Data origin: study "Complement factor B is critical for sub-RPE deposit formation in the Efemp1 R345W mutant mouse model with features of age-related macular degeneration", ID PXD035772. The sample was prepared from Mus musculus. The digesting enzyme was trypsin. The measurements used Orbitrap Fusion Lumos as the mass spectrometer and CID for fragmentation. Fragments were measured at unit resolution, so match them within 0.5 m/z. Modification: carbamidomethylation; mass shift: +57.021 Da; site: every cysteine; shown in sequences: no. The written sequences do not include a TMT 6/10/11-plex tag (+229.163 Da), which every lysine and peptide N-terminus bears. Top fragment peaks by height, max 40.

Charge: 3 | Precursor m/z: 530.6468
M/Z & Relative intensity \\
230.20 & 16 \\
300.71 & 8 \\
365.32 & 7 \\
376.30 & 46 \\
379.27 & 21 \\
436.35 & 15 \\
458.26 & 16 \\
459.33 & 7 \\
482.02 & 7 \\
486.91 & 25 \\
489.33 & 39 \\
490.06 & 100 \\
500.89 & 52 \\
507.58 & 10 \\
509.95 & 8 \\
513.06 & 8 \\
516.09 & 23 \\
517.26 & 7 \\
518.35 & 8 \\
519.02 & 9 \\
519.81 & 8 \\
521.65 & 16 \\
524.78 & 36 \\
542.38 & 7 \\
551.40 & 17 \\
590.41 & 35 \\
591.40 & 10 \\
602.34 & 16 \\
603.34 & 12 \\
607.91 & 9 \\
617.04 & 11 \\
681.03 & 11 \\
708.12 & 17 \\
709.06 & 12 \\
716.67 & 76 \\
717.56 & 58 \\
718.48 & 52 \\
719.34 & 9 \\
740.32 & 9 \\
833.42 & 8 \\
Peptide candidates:
#1 LREENETLK | 99%
PTMs: only the fixed ones
Error: -0.3 ppm
Explained intensity: 35%
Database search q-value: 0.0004
Protein: Microtubule cross-linking factor 3 (Mtcl3, Q6NZL0)
Measured neutral mass: 1588.919 Da
Residues the ladder does not order: L1-E3
Annotated peaks: y1 376.30, b4^2+ 379.27, b5^2+ 436.35, y6^2+ 482.02, y2 489.33, b6^2+ 500.89, precursor-H2O^3+ 524.78, b7-H2O^2+ 542.38, b7^2+ 551.40, y3 590.41, y3 isotope 591.40, b8^2+ 607.91, y5 833.42